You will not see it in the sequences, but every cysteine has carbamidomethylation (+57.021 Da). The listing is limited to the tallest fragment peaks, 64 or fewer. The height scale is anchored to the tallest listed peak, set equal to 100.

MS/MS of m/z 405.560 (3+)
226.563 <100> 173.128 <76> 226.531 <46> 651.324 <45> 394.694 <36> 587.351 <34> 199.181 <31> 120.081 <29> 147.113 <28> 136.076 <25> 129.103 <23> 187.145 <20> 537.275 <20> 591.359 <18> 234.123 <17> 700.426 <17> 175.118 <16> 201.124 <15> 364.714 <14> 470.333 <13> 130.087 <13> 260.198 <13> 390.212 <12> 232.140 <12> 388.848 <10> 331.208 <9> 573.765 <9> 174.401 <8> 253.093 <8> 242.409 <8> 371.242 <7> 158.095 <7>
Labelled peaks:
175.118  y1
232.140  y2
390.212  y4
537.275  y5
651.324  y6
394.694  y7²⁺
201.124  b2
158.095  y1-NH3
173.128  a2
120.081  Imm-F
Candidate peptides:
1. SLLLHNFGTGR (confidence 0.99)
Formula: C54H87N17O15
Calculated monoisotopic mass: 1213.6568 Da
Intensity explained: 36%
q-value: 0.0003
Precursor neutral mass: 1213.658 Da

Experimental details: The sample was prepared from Fomitopsis pinicola. The proteins were cleaved with trypsin. MS instrument: Orbitrap Exploris 480.